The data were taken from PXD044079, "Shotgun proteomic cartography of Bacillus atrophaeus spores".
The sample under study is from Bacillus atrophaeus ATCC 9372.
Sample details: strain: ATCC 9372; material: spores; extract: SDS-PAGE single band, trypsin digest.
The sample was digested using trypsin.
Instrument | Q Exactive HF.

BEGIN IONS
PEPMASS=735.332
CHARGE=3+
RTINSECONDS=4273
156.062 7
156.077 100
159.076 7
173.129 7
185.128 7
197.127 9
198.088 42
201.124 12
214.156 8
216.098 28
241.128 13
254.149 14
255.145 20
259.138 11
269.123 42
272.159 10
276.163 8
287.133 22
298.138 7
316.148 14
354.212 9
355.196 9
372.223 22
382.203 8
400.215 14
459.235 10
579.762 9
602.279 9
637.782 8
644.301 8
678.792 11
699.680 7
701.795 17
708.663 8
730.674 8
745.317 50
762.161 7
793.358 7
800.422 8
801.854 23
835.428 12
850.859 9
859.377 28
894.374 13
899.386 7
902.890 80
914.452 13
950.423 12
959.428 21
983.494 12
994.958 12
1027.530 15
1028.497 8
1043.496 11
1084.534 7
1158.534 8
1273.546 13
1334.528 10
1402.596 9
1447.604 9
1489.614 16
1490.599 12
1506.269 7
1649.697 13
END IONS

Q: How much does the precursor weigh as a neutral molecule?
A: It is 2202.974 Da, since (m/z − 1.00728) × 3 gives that value.

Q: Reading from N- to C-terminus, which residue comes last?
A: H, that is, histidine.

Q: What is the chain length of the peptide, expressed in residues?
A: Its length is 21 residues.

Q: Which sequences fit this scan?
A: AGSALSDISEDDENGRQGFVH - 99%

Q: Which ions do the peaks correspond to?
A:
156.077  y1+
255.145  y2+
459.235  y4+
800.422  y7+
914.452  y8+
1043.496  y9+
1158.534  y10+
579.762  y10++
1273.546  y11+
1402.596  y12+
701.795  y12++
1489.614  y13+
745.317  y13++
801.854  y14++
859.377  y15++
902.890  y16++
959.428  y17++
994.958  y18++
216.098  b3+
287.133  b4+
400.215  b5+
602.279  b7+
793.358  y14-NH3++
850.859  y15-NH3++
894.374  y16-NH3++
950.423  y17-H2O++
198.088  b3-H2O+
269.123  b4-H2O+
382.203  b5-H2O+
259.138  a4+
372.223  a5+
159.076  internal-SA
173.129  internal-LS-CO
185.128  internal-AL
201.124  internal-LS
254.149  internal-SAL-H2O
272.159  internal-SAL
298.138  internal-LSD-H2O
316.148  internal-LSD

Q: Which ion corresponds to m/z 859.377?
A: It is y15++ at m/z 859.377: the last 15 residues (DISEDDENGRQGFVH), charge 2+.

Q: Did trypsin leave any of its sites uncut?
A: Number missed: 1, directly after R16.